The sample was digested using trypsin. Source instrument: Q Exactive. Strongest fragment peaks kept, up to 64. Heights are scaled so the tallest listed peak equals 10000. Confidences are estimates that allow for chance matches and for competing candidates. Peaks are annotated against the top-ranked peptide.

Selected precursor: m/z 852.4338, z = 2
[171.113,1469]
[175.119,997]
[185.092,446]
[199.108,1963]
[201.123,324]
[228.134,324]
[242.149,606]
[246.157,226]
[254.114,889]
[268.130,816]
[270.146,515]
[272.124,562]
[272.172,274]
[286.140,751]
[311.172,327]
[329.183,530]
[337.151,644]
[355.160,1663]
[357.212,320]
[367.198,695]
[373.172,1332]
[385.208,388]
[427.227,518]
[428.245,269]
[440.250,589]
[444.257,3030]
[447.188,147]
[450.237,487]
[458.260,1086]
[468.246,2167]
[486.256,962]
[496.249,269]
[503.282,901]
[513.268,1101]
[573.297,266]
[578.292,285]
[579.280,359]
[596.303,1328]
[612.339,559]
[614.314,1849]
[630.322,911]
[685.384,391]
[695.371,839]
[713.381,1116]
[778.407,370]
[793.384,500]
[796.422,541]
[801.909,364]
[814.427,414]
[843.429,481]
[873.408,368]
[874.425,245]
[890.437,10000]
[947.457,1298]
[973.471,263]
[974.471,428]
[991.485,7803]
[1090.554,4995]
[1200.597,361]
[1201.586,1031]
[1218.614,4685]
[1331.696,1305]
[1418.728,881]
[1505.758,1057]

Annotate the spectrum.
175.119 is y1 +R | 246.157 is y2 +A | 444.257 is y4 +PT | 573.297 is y5 +E | 630.322 is y6 +G | 793.384 is y7 +Y | 890.437 is y8 +P | 991.485 is y9 +T | 496.249 is y9++ | 1090.554 is y10 +V | 1218.614 is y11 +Q | 1331.696 is y12 +L | 1418.728 is y13 +S | 1505.758 is y14 +S | 801.909 is y15++ +P | 199.108 is b2 +TP | 286.140 is b3 +S | 373.172 is b4 +S | 486.256 is b5 +L | 614.314 is b6 +Q | 713.381 is b7 +V | 814.427 is b8 +T | 427.227 is y4-NH3 | 873.408 is y8-NH3 | 973.471 is y9-H2O | 1200.597 is y11-H2O | 1201.586 is y11-NH3 | 268.130 is b3-H2O | 355.160 is b4-H2O | 468.246 is b5-H2O | 596.303 is b6-H2O | 695.371 is b7-H2O | 796.422 is b8-H2O | 171.113 is a2 | 458.260 is a5 | 685.384 is a7 | 843.429 is precursor-H2O++ | 185.092 is internal PS | 201.123 is internal SL | 228.134 is internal QV | 242.149 is internal LQ | 254.114 is internal PSS-H2O | 270.146 is internal PTA | 272.124 is internal PSS | 311.172 is internal SLQ-H2O | 329.183 is internal SLQ | 385.208 is internal PSSL | 447.188 is internal PYGE | 513.268 is internal PSSLQ | 612.339 is internal PSSLQV

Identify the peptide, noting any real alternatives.
TPSSLQVTPYGEPTAR (0.99)

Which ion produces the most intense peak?
The peak at m/z 890.437 comes from y8, that is, the last 8 residues (PYGEPTAR), charge 1+.

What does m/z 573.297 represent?
m/z 573.297 represents y5, namely the last 5 residues (EPTAR), charge 1+.

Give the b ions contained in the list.
b2, b3, b4, b5, b6, b7 and b8.

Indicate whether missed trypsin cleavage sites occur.
The peptide contains none.